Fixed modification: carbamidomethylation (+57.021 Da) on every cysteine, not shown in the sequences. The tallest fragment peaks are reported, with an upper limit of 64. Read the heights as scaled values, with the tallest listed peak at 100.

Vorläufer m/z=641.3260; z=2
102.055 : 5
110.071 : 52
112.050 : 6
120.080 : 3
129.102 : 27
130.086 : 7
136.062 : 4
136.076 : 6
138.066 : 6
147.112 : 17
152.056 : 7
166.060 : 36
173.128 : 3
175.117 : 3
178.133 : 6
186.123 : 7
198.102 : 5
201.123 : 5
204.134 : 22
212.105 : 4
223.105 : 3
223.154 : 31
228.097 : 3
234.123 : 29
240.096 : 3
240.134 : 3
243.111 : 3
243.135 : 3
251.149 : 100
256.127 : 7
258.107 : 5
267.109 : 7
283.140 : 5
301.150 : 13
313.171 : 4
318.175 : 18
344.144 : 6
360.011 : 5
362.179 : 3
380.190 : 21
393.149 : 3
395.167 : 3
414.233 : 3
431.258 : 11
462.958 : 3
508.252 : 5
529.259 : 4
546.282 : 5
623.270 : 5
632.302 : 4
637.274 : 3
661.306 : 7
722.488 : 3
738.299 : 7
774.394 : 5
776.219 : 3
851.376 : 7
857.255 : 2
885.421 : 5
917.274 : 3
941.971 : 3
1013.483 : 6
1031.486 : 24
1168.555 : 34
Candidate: no peptide assigned

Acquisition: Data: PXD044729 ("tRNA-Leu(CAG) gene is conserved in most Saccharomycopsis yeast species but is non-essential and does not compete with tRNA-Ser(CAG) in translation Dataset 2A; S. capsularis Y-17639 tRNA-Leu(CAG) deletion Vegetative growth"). The analysed material came from Saccharomycopsis capsularis. Cells from YPD agar (3 days, 25°C) lysed and digested with LysC/trypsin using the Preomics iST kit (whole lysate or iST fractionation); C18 nanoLC with an ACN gradient; Q Exactive data-dependent top-12 HCD acquisition. Sample conditions: strain: NRRL Y-17639; genotype: tRNA-Leu(CAG) deletion; material: cells; medium: YPD agar; time: 3 days vegetative growth. For digestion, trypsin was used. Instrument used: Q Exactive. Where isotope peaks gave a fragment's charge, it was converted to its singly charged m/z.